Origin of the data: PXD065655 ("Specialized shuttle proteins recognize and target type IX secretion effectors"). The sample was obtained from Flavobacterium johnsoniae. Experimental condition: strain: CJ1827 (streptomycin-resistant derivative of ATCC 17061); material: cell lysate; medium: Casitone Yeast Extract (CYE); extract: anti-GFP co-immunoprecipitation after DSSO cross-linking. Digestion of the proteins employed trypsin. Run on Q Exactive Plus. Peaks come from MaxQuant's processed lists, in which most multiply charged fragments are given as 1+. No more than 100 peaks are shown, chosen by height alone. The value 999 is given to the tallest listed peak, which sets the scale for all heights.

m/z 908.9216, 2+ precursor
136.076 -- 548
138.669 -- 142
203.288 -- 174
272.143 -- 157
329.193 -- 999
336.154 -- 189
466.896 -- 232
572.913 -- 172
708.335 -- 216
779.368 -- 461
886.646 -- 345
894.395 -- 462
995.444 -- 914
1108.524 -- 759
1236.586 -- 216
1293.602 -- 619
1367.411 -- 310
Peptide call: TAYSTGGAITN[+0.9840]AYTN[+0.9840]GPR
ID confidence: near certain, 99%
Not ruled out: none
Molecular formula: C77H117N21O30
Calculated monoisotopic mass: 1815.8275 Da
Matched intensity: 78%
Bonds covered: 9 of 17
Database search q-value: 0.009
Protein: SusC-like TonB-dependent receptor (Fjoh_0403, A5FMY7)
Residues: 979-996
Taxon: Flavobacterium johnsoniae
Marked peaks:
y3 329.193
y6 708.335
y7 779.368
y8 894.395
y9 995.444
y10 1108.524
y12 1236.586
y13 1293.602
b3 336.154
imm Y 136.076